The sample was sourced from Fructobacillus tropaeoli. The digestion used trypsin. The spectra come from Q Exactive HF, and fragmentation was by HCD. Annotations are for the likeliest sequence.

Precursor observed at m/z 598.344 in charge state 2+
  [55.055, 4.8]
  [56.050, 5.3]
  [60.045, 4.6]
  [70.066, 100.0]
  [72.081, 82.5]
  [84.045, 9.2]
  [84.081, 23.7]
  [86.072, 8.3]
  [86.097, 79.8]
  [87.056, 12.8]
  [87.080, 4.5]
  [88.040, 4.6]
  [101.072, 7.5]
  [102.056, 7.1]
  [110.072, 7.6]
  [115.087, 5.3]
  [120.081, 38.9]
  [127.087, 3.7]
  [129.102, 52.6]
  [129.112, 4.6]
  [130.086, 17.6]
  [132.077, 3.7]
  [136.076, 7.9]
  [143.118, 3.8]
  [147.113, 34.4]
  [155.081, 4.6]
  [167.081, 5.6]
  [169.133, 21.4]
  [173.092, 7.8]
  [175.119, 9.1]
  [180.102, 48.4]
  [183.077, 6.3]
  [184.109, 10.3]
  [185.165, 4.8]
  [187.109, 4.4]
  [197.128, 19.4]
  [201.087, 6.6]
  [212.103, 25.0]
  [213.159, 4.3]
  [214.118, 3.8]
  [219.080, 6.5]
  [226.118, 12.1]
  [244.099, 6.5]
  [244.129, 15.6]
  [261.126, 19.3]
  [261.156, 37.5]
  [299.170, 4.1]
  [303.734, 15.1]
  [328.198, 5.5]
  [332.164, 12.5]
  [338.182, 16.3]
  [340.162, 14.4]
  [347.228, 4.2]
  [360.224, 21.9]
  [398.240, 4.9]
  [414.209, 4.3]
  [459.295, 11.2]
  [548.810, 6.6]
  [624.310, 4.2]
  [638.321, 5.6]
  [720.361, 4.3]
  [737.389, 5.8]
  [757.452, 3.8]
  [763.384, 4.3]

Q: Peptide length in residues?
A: 11 residues long.

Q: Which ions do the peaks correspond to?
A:
  147.11 y1 +K
  261.16 y2 +N
  360.22 y3 +V
  459.30 y4 +V
  757.45 y7 +GQL
  548.81 y10²⁺ +PNQ
  197.13 b2 +VP
  624.31 b6
  737.39 b7 +L
  129.10 y1-H2O
  130.09 y1-NH3
  244.13 y2-NH3
  720.36 b7-NH3
  169.13 a2
  184.11 int. PN-CO
  185.17 int. LV-CO
  212.10 int. PN
  213.16 int. LV
  214.12 int. VN
  299.17 int. GQL
  340.16 int. PNQ
  398.24 int. GQLV
  70.07 imm. P
  72.08 imm. V
  84.05 imm. Q-NH3
  84.08 imm. K-NH3
  86.10 imm. L/I
  87.06 imm. N
  101.07 imm. Q

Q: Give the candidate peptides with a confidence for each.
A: VPNQGQLVVNK (99%)

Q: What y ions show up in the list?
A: y1, y2, y3, y4, y7 and y10.

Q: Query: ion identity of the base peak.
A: Ion imm. P is the peak at m/z 70.066: the immonium ion of proline.

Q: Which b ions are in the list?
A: b2, b6 and b7.